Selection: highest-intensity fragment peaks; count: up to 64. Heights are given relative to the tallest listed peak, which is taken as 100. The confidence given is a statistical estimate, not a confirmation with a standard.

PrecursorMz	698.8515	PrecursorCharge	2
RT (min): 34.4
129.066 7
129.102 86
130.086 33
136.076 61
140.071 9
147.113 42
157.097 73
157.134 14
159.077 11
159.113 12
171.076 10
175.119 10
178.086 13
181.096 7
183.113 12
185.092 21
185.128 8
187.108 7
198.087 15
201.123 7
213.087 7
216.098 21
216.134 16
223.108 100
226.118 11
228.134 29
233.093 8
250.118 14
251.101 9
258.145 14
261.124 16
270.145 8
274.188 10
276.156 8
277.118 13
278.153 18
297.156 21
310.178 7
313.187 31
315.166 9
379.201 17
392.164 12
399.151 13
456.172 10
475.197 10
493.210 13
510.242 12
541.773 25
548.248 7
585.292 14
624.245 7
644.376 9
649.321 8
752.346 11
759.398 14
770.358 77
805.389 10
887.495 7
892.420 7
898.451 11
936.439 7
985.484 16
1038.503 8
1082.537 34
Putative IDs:
#1 VGASPSKPYMTMK: secure
Mods: none
Formula: C61H101N15O18S2
Calculated monoisotopic mass: 1395.6890 Da
Explained intensity: 65%
Bonds covered: 11 of 12
Source protein: Outer membrane hemin-binding protein A (TDE_2056, Q73L10)
Position in protein: 315-327
Organism: Treponema denticola
Residues the ladder does not order: P8-Y9
Fragment ions: y1 +K = 147.113 | y2 +M = 278.153 | y3 +T = 379.201 | y4 +M = 510.242 | y6 +PY = 770.358 | y7 +K = 898.451 | y8 +S = 985.484 | y9 +P = 1082.537 | y9^2 = 541.773 | y10^2 +S = 585.292 | y12^2 +GA = 649.321 | b2 +VG = 157.097 | b3 +A = 228.134 | b4 +S = 315.166 | y1-17 = 130.086 | y2-17 = 261.124 | y6-18 = 752.346 | b4-18 = 297.156 | a2 = 129.102 | internal GA = 129.066 | internal AS = 159.077 | internal SP = 185.092 | internal GAS-18 = 198.087 | internal GAS = 216.098 | internal SK = 216.134 | internal MT = 233.093 | internal PSK = 313.187 | internal PYM = 392.164 | internal PYMT = 493.210 | imm. Y = 136.076

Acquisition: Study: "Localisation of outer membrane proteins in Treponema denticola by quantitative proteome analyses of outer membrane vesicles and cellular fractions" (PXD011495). Origin (species): Treponema denticola ATCC 35405. Conditions of this sample: strain: ATCC 35405. enzyme=trypsin. Recorded on Q Exactive.